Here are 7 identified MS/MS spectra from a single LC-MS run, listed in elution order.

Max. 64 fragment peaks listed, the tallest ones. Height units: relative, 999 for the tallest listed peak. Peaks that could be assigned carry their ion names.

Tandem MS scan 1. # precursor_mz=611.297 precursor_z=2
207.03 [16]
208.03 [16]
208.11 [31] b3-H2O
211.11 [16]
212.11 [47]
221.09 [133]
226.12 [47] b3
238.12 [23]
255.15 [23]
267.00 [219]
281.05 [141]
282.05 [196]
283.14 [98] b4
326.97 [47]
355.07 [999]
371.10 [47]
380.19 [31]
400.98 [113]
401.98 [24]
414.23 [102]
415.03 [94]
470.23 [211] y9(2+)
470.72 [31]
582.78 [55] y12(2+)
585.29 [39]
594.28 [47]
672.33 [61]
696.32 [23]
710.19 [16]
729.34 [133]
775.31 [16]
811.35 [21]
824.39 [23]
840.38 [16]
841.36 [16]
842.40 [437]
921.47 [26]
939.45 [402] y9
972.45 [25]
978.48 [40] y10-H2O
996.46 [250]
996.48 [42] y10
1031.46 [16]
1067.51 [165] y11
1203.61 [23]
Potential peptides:
#1 GPAGAFSSSPSTR: fairly high
PTMs: none | Theoretical neutral mass: 1220.5786 Da | Intensity explained: 24% | Measured neutral mass: 1220.579 Da

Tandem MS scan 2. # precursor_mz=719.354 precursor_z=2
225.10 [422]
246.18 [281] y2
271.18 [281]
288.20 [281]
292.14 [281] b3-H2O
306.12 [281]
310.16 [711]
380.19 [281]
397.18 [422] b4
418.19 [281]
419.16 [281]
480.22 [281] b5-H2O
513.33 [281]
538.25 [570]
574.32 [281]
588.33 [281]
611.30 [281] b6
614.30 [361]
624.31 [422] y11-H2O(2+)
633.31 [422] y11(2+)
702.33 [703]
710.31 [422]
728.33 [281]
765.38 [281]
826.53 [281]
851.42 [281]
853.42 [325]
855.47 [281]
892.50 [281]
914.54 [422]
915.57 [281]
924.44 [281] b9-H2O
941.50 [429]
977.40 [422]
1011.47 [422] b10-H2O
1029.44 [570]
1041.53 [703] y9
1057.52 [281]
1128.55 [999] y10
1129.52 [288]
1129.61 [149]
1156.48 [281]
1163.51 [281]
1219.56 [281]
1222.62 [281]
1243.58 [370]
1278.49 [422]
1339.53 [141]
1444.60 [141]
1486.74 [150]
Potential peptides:
#1 TAHSTIMEASYVK: fairly high
PTMs: none | Theoretical neutral mass: 1436.6970 Da | Intensity explained: 27% | Measured neutral mass: 1436.693 Da

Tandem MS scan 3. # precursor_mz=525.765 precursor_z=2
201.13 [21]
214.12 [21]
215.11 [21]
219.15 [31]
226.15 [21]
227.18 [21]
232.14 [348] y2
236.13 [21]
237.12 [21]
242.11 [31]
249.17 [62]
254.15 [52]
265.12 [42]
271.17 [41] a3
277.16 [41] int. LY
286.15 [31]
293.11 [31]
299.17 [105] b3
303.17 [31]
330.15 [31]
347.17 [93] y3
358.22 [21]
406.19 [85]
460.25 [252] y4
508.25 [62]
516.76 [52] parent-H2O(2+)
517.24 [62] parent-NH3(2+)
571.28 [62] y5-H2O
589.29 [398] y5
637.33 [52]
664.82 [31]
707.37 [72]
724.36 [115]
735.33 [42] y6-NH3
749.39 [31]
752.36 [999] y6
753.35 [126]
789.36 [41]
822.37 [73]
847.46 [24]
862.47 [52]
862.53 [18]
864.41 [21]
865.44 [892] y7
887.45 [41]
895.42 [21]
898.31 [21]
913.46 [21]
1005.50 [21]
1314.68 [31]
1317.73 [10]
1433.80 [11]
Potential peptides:
#1 GQLYELDGR: high
PTMs: none | Theoretical neutral mass: 1049.5142 Da | Intensity explained: 69% | Measured neutral mass: 1049.515 Da

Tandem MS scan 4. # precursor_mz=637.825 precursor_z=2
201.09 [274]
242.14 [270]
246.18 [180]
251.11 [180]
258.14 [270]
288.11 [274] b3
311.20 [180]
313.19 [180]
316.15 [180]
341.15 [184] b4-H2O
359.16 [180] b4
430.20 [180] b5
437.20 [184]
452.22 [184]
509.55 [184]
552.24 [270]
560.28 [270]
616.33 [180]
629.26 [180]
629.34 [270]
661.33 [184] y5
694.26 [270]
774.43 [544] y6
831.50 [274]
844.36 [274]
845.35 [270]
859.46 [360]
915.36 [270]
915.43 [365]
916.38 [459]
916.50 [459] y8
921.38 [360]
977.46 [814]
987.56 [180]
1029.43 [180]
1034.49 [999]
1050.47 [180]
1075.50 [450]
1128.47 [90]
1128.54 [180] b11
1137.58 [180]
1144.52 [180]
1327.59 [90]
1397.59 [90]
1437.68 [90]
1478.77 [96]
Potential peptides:
#1 TGEAAALAWEQK: high
PTMs: none | Theoretical neutral mass: 1273.6303 Da | Intensity explained: 18% | Measured neutral mass: 1273.635 Da

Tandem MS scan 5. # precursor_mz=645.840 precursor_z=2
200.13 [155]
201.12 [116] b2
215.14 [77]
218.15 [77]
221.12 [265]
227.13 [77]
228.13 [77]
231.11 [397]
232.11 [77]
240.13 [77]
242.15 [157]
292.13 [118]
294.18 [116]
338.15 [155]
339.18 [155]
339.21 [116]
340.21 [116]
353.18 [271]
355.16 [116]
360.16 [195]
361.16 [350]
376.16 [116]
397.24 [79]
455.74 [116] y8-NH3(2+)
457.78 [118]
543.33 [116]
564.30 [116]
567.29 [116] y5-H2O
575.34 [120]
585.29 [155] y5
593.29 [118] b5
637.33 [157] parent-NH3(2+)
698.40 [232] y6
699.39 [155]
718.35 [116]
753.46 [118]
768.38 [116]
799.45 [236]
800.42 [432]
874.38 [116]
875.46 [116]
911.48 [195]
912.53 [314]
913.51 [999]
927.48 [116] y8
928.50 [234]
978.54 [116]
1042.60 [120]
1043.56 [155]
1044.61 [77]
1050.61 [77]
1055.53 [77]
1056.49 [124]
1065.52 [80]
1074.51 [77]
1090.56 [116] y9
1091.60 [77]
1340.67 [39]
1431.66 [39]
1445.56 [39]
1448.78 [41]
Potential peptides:
#1 SLYQTIAEHTK: fairly high
PTMs: none | Theoretical neutral mass: 1289.6616 Da | Intensity explained: 13% | Measured neutral mass: 1289.665 Da

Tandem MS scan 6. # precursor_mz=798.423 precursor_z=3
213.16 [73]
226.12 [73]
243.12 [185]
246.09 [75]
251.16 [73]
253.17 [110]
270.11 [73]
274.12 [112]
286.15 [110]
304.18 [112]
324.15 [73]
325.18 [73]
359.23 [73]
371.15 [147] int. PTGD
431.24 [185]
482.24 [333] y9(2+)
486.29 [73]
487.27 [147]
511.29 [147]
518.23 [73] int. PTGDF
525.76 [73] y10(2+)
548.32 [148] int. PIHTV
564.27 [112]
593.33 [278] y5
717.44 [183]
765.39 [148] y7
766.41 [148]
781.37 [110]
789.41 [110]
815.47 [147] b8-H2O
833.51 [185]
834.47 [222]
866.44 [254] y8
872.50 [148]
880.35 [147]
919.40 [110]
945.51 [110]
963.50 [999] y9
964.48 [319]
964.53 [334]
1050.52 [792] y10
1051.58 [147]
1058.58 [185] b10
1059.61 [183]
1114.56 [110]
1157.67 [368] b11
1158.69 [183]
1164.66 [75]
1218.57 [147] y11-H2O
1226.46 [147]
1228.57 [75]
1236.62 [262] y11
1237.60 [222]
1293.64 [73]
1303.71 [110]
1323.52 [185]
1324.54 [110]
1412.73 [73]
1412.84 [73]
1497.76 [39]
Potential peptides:
#1 VSVPIHTVPQVWSPTGDFIASR: fairly high
PTMs: none | Theoretical neutral mass: 2392.2539 Da | Intensity explained: 43% | Measured neutral mass: 2392.247 Da

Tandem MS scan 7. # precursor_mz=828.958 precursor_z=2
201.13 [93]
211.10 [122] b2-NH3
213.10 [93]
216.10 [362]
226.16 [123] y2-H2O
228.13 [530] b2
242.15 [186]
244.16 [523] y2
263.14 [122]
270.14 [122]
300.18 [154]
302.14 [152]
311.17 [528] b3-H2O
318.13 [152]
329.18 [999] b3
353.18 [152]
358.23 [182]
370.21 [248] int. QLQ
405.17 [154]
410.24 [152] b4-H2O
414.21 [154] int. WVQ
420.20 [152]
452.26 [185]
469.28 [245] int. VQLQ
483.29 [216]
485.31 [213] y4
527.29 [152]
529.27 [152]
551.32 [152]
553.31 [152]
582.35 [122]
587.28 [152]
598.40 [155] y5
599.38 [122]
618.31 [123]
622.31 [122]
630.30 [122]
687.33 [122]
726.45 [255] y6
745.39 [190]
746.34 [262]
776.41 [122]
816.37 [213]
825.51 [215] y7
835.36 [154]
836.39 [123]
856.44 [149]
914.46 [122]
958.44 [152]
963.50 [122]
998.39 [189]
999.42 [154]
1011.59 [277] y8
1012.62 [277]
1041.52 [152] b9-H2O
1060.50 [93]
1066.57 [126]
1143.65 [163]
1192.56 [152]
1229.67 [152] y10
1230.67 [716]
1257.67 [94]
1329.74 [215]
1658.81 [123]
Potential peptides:
#1 LNTVSMWVQLQIPK: high
PTMs: none | Theoretical neutral mass: 1655.9069 Da | Intensity explained: 39% | Measured neutral mass: 1655.901 Da

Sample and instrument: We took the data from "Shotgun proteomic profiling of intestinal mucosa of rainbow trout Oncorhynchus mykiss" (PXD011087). The analysed material came from Oncorhynchus mykiss. The sample: material: posterior intestinal mucosa; treatment: mock exposure (sterile tryptic soya broth); time: 3 days post exposure; extract: FASP tryptic digest. The protein sample was treated with trypsin for digestion. The mass spectrometer was TripleTOF 5600.